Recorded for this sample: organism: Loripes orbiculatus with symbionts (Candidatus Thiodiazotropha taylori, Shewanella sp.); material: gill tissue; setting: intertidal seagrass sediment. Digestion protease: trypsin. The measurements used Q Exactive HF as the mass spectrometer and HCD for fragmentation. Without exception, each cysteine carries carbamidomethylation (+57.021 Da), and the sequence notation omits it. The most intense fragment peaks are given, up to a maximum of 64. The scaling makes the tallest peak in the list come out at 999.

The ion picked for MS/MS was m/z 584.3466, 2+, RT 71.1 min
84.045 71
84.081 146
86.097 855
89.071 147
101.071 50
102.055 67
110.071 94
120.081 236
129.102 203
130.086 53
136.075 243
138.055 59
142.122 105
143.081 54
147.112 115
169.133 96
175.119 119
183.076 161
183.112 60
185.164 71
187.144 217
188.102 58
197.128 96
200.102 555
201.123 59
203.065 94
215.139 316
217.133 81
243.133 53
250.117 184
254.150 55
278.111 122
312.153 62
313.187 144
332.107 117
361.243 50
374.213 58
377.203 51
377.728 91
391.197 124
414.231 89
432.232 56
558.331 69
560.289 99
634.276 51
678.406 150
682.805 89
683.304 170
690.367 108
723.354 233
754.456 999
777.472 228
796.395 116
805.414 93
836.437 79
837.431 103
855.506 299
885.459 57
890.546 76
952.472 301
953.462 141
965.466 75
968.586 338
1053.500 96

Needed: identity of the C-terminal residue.
R, that is, arginine.

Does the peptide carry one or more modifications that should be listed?
Nope.

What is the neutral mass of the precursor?
Take the m/z, subtract 1.00728, multiply what remains by 2, and you get 1166.679 Da.

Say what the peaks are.
175.119: y1 +R
374.213: y4 +AAG
558.331: y6 +AI
754.456: y8 +PV
377.728: y8++
855.506: y9 +T
968.586: y10 +L
200.102: b2 +AQ
313.187: b3 +L
414.231: b4 +T
183.076: b2-NH3
84.045: imm Q-NH3
86.097: imm L/I
101.071: imm Q

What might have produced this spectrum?
AQLTPVAIAAGR [very strong, 99%]

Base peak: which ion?
m/z 754.456 is due to y8, that is, the last 8 residues (PVAIAAGR), charge 1+.

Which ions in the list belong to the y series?
y1, y4, y6, y8, y9 and y10.